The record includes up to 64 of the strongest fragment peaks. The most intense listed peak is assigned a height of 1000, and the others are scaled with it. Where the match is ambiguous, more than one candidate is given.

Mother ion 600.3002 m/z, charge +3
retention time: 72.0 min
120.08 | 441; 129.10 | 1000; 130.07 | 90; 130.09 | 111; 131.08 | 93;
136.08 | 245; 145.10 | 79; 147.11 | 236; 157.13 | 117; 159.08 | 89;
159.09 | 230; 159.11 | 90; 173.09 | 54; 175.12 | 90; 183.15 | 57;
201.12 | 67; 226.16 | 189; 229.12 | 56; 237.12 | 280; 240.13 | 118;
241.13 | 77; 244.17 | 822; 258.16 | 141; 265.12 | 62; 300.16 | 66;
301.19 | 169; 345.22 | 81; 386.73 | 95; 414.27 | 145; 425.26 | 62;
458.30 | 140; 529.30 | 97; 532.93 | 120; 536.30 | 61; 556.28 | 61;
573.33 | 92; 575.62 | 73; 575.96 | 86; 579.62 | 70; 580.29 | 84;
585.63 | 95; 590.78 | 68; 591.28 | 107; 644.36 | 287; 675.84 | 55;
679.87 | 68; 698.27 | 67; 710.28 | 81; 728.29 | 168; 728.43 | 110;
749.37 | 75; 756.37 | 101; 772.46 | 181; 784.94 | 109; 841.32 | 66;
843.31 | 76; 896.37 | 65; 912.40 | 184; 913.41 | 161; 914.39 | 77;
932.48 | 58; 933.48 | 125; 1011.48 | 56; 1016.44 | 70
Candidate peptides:
#1 ASVM[+15.9949]ADIDALKADITPK with an aluminium ion in place of three protons (+23.958 Da); the site is not settled [90%]
Protein match: Apolipoprotein A-I (LOC127362115, A0A8P4GDQ8)
Residues: 104-120
Species: Dicentrarchus labrax
Peak annotations: 147.11 is y1 | 244.17 is y2 | 345.22 is y3 | 458.30 is y4 | 573.33 is y5 | 644.36 is y6 | 772.46 is y7 | 386.73 is y7^2 | 536.30 is y10^2 | 159.08 is b2 | 728.29 is b7 | 843.31 is b8 | 129.10 is y1-H2O | 130.09 is y1-NH3 | 226.16 is y2-H2O | 240.13 is b3-H2O | 710.28 is b7-H2O | 131.08 is a2 | 300.16 is int IDA

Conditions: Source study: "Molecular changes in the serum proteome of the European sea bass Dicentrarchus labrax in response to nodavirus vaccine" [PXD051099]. Sample species: Dicentrarchus labrax. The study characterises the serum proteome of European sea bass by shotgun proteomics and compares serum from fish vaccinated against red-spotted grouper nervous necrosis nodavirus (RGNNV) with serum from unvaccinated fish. Sample details: material: blood serum. Peptides were generated by digestion with trypsin. Source instrument: Orbitrap Exploris 480.